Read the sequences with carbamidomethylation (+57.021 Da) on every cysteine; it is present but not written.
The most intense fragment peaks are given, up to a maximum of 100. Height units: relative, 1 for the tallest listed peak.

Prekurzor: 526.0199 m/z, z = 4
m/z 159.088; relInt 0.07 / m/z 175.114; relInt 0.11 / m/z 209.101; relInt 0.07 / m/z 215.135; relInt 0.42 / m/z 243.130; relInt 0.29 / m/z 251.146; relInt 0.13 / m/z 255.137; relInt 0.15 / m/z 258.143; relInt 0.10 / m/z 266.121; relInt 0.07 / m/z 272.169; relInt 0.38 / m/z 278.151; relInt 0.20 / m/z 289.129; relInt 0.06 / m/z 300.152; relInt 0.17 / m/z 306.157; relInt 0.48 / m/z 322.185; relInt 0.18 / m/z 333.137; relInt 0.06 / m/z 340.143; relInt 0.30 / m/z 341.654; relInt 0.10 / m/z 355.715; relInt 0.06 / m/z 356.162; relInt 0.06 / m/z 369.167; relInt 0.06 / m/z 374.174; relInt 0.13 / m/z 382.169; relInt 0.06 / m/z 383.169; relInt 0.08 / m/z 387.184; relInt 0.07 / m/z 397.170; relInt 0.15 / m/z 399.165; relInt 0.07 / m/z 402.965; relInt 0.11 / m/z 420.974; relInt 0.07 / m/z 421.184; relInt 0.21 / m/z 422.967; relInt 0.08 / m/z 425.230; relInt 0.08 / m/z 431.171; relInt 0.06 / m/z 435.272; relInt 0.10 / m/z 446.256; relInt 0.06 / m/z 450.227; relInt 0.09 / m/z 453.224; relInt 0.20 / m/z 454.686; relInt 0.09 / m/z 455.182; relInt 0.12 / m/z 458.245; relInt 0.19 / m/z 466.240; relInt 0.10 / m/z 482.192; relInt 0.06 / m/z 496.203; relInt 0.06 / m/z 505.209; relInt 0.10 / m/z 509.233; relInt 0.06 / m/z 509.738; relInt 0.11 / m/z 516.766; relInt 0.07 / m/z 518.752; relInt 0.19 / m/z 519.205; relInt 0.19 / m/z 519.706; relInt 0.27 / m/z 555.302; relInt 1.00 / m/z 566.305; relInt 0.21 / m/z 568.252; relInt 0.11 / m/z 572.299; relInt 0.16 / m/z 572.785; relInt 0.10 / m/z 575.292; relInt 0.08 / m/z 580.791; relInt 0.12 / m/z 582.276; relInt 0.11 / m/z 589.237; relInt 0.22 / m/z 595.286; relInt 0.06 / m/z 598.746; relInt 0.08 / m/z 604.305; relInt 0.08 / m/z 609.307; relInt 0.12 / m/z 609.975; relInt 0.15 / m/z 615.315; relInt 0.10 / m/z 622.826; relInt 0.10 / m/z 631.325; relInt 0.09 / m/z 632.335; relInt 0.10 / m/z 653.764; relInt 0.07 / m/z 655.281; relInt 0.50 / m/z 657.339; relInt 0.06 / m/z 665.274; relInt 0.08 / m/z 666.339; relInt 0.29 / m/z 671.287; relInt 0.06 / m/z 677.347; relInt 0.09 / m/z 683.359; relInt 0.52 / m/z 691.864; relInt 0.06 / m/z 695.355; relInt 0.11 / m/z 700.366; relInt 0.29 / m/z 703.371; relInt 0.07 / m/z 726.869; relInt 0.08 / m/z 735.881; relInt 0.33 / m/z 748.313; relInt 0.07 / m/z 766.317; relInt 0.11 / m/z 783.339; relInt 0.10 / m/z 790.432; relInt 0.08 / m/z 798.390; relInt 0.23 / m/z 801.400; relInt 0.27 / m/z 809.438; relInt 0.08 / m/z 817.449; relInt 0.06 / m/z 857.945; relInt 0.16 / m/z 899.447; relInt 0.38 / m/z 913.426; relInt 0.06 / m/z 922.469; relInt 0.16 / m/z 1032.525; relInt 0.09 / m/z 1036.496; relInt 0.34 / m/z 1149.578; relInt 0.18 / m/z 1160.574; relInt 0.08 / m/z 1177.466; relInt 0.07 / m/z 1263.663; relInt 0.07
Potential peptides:
1) SGIELMAHLLHTDQPWPR (high, 99%)
PTMs: none | Precursor error: -3.3 ppm | Matched intensity: 48% | Protein: Tail tubular protein B (gp34, A9J7C0) | Taxon: Pseudomonas phage
Ion assignments:
int. AH	209.10
b3	258.14
y2	272.17
y4^2+	278.15
int. AHL	322.19
int. MAH	340.14
int. ELM-H2O	356.16
int. ELM	374.17
b4	387.18
int. AHLL	435.27
y7^2+	450.23
int. LMAH	453.22
y3	458.25
y8-H2O^2+	509.74
y8^2+	518.75
y4	555.30
y14^3+	572.30
y9^2+	575.29
y15^3+	615.32
y10-H2O^2+	622.83
y5-NH3	666.34
y5	683.36
y11-NH3^2+	691.86
y11^2+	700.37
y12-H2O^2+	726.87
y12^2+	735.88
y6	798.39
y13^2+	801.40
y14^2+	857.95
y7	899.45
y15^2+	922.47
y8	1036.50
y9	1149.58

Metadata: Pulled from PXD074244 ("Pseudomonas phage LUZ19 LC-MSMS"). The biological material was derived from Pseudomonas phage LUZ19. The enzyme used for digestion was trypsin. Instrument used: impact II.